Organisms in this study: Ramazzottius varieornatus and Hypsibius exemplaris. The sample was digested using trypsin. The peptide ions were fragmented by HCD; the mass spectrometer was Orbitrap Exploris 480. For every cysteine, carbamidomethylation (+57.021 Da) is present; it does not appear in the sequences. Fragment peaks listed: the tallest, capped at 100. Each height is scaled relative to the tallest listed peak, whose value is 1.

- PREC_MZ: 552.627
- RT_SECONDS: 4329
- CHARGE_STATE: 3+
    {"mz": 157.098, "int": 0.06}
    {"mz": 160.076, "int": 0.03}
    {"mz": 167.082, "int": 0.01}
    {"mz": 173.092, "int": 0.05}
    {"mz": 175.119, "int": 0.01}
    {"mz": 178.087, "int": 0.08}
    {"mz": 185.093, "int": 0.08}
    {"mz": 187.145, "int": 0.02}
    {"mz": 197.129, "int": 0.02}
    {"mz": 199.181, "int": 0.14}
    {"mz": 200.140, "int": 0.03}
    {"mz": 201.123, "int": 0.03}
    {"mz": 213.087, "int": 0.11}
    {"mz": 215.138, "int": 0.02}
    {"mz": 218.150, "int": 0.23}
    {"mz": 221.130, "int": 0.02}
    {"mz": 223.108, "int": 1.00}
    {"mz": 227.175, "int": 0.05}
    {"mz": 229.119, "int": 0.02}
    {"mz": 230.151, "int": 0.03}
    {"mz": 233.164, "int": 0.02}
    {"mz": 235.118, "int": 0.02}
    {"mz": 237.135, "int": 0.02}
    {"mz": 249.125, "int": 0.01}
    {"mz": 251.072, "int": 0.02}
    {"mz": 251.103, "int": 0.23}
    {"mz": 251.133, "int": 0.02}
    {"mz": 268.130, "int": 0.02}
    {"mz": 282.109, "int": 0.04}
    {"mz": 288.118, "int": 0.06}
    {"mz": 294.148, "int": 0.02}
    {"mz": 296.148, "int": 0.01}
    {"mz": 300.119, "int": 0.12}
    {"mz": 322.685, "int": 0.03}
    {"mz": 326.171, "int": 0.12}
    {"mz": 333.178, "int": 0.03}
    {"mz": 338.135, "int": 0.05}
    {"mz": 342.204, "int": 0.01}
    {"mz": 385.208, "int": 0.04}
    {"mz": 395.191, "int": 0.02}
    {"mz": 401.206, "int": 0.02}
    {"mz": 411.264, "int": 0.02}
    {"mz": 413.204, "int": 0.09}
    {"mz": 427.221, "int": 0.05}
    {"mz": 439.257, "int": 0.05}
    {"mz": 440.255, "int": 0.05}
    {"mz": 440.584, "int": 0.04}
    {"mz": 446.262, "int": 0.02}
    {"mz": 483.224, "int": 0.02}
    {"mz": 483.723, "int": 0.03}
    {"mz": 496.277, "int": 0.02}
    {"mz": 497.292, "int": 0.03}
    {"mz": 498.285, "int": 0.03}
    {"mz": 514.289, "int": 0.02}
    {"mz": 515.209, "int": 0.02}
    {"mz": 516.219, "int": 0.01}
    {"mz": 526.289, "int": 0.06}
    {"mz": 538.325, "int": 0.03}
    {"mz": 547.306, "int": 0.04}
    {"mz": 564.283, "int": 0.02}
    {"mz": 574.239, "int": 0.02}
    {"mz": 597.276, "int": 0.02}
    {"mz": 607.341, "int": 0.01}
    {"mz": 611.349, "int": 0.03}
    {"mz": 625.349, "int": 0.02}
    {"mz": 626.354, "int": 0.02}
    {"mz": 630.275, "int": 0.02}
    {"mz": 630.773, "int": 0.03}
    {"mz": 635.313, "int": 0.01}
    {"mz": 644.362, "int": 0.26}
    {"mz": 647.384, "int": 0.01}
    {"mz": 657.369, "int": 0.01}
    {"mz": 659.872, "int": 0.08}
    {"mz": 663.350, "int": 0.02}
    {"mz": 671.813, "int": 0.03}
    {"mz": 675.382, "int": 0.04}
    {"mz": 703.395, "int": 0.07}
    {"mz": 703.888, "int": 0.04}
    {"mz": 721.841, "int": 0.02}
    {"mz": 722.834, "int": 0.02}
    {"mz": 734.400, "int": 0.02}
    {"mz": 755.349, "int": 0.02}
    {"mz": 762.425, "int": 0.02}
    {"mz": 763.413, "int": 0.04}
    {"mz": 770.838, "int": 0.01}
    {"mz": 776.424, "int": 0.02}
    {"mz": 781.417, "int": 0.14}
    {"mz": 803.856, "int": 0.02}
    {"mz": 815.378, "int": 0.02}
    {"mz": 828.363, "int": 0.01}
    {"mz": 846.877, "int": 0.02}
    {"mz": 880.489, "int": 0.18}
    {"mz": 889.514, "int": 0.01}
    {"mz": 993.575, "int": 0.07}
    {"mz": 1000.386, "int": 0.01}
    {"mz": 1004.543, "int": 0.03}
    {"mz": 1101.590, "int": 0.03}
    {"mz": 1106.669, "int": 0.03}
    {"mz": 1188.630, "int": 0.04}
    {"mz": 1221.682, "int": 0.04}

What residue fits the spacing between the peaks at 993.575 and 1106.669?
The difference is 113.094, which corresponds to leucine or isoleucine (L/I), residue mass 113.084.

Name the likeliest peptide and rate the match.
SYSPDLIVHPTLDAK (99%)

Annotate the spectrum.
223.108: a2; 644.362: y6; 218.150: y2; 251.103: b2; 880.489: y8; 199.181: internal LI-CO; 781.417: y7; 326.171: internal PDL; 300.119: internal SPD; 213.087: internal PD; 413.204: internal SPDL; 659.872: y12++; 185.093: internal SP; 993.575: y9; 703.395: y13++; 157.098: internal SP-CO; 440.255: y12+++; 439.257: internal PDLI; 338.135: b3; 227.175: internal LI; 427.221: internal PTLD; 675.382: internal PDLIVH; 763.413: y7-H2O; 282.109: internal SPD-H2O; 547.306: y5; 1221.682: y11; 538.325: internal PDLIV; 611.349: y11++; 201.123: y2-NH3; 497.292: y9++; 322.685: y6++; 333.178: y3; 1106.669: y10; 200.140: y2-H2O; 237.135: internal VH; 626.354: y6-H2O; 235.118: internal HP; 229.119: internal DL; 197.129: internal TL-H2O; 187.145: internal TL-CO; 215.138: internal TL; 446.262: y4; 401.206: internal TLDA; 342.204: internal DLI; 167.082: internal SP-H2O